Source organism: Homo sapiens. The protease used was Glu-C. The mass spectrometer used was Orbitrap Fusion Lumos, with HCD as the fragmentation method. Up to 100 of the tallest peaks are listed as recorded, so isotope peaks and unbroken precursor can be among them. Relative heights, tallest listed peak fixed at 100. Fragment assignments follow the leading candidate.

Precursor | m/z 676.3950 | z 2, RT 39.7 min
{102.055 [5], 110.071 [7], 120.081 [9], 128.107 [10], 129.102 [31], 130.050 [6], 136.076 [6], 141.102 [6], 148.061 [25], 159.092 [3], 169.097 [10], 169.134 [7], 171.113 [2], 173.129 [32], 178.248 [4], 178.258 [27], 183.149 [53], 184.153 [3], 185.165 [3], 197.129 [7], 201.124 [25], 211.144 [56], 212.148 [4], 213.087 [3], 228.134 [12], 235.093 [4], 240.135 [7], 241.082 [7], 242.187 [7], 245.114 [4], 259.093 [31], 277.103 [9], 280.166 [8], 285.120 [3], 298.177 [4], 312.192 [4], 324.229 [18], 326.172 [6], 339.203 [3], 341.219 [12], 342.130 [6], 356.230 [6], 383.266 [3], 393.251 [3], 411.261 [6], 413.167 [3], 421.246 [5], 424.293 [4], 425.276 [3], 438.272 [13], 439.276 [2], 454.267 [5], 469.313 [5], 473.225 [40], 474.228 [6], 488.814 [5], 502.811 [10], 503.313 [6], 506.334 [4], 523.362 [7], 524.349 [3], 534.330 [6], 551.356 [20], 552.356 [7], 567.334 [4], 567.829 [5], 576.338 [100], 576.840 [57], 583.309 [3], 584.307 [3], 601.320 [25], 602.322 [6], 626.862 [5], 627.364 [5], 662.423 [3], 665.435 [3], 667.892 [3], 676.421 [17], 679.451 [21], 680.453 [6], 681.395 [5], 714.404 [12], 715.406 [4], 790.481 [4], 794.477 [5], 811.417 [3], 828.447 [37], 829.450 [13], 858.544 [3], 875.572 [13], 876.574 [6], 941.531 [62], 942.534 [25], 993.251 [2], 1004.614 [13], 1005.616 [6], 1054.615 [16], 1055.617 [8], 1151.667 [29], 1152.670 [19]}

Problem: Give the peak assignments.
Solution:
mz,ion
148.06,y1 +E
277.10,y2 +E
473.23,y4 +PV
601.32,y5 +K
714.40,y6 +L
828.45,y7 +N
941.53,y8 +L
1054.62,y9 +L
1151.67,y10 +P
576.34,y10^2+
626.86,y11^2+ +T
201.12,b2 +VT
298.18,b3 +P
411.26,b4 +L
524.35,b5 +L
488.81,b9^2+
130.05,y1-18
259.09,y2-18
583.31,y5-18
811.42,y7-17
567.33,y10-18^2+
567.83,y10-17^2+
280.17,b3-18
393.25,b4-18
506.33,b5-18
173.13,a2
383.27,a4
169.13,internal-PV-28
183.15,internal-PL-28
197.13,internal-PV
211.14,internal-PL
228.13,internal-LN
242.19,internal-LK
312.19,internal-TPL
324.23,internal-PLL
326.17,internal-PVE
341.22,internal-LLN
356.23,internal-NLK
425.28,internal-TPLL
438.27,internal-PLLN
454.27,internal-KPVE
469.31,internal-LNLK
551.36,internal-PLLNL
679.45,internal-PLLNLK
102.06,imm. E
184.15,internal-PL-28 isotope
212.15,internal-PL isotope
439.28,internal-PLLN isotope
474.23,y4 isotope
552.36,internal-PLLNL isotope
576.84,y10^2+ isotope
602.32,y5 isotope
627.36,y11^2+ isotope
680.45,internal-PLLNLK isotope
715.41,y6 isotope
829.45,y7 isotope
942.53,y8 isotope
1055.62,y9 isotope
1152.67,y10 isotope

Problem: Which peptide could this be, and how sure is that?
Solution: {"VTPLLNLKPVEE": "confident, 99%"}

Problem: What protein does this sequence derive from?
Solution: Survival of motor neuron-related-splicing factor 30 (SMNDC1, O75940), residues 116 to 127.

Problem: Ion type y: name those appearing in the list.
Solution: y1, y2, y4, y5, y6, y7, y8, y9, y10 and y11.